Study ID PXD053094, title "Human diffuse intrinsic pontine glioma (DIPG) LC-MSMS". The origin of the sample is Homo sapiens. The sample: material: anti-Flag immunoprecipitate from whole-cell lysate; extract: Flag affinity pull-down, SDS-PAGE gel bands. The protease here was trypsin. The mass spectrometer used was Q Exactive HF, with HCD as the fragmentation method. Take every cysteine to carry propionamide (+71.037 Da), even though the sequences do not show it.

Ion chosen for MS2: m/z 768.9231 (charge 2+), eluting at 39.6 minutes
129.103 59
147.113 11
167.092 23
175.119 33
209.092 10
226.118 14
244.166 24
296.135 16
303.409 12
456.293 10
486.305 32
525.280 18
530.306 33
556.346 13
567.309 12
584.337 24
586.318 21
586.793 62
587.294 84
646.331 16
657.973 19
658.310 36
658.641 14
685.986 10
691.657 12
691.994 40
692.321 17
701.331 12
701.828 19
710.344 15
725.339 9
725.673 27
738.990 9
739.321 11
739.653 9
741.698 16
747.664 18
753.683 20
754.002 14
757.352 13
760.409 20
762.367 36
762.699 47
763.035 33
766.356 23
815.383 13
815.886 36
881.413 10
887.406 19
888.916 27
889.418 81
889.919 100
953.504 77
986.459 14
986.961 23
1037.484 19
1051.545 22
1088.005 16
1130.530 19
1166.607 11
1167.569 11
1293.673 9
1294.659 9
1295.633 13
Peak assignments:
  147.113 y1 +K
  244.166 y2 +P
  486.305 y4 +NK
  953.504 y9
  1166.607 y11 +NV
  1295.633 y12 +E
  584.337 b5
  1051.545 b10
  1293.673 b12 +NK
  129.103 y1-H2O
  567.309 b5-NH3
  556.346 a5
  760.409 precursor-NH3++
Peptide matches:
- KIENVPTGPN(+0.98)NKPK | leaning
Neutral mass: 1535.832 Da